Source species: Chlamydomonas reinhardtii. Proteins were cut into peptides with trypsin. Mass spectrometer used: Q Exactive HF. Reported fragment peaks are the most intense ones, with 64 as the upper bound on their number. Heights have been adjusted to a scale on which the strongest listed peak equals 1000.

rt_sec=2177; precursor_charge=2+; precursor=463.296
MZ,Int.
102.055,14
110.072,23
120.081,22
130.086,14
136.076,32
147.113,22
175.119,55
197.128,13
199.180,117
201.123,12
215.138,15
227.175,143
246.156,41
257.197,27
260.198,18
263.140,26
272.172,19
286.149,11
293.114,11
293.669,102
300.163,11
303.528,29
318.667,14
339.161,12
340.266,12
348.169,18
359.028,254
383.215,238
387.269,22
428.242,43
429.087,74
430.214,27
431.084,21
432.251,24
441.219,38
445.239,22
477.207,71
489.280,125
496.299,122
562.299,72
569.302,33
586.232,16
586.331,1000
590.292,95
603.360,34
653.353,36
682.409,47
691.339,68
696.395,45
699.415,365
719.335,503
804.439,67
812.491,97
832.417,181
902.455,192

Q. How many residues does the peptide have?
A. 9 amino acid residues.

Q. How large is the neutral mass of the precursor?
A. 924.577 Da, obtained as 2 × (m/z − 1.00728).

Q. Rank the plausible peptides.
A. LLLPGSGLR [99%]

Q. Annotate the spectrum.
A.
y1	175.12
a2	199.18
b2	227.18
y6^2+	293.67
y5	489.28
y6-17	569.30
y6	586.33
y7	699.42

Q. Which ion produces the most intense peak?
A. You are looking at y6 at m/z 586.331, which corresponds to the last 6 residues (PGSGLR), charge 1+.

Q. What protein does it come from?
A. RNA helicase (CHLRE_05g238900v5, A0A2K3DT16), residues 358 to 366.